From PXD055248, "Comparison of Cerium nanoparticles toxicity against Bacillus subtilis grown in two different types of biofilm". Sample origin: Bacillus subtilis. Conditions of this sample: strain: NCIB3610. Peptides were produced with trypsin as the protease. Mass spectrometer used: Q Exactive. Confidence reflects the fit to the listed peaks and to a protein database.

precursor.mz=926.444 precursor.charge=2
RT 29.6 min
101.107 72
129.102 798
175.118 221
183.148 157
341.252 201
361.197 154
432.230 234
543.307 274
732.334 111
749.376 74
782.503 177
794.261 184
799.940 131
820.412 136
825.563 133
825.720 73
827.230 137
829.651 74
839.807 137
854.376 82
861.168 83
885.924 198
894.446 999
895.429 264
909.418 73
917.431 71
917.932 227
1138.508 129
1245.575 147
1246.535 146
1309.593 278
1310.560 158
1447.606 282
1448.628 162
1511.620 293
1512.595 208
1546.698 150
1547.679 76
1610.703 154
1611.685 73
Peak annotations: a1+ at 101.107 | y1+ at 175.118 | b3+ at 341.252 | y2+ at 361.197 | y3+ at 432.230 | b5+ at 543.307 | y5-NH3+ at 732.334 | y5+ at 749.376 | y6+ at 820.412 | prec-CH4SO++ at 894.446 | prec-H2O++ at 917.431 | prec-NH3++ at 917.932 | y9+ at 1138.508 | y11-CH4SO+ at 1245.575 | y11+ at 1309.593 | y13+ at 1511.620 | y14-CH4SO+ at 1546.698 | y14+ at 1610.703
Possible identities:
#1 KIVSDGNGM[Oxidation]NAW[Dioxidation]VAWR 85%
Modifications: oxidation on M9 and dioxidation on W12
Elemental formula: C80H122N24O25S
Intensity explained: 51%
Cleavages seen: 9 of 15
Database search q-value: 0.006
Protein: Lysozyme C (LYZ, P00698)
Species: Gallus gallus
Neutral mass: 1850.873 Da
Stretches of unproven order: K1-I2, S4-D5, G6-N7, G8-N10, W12-V13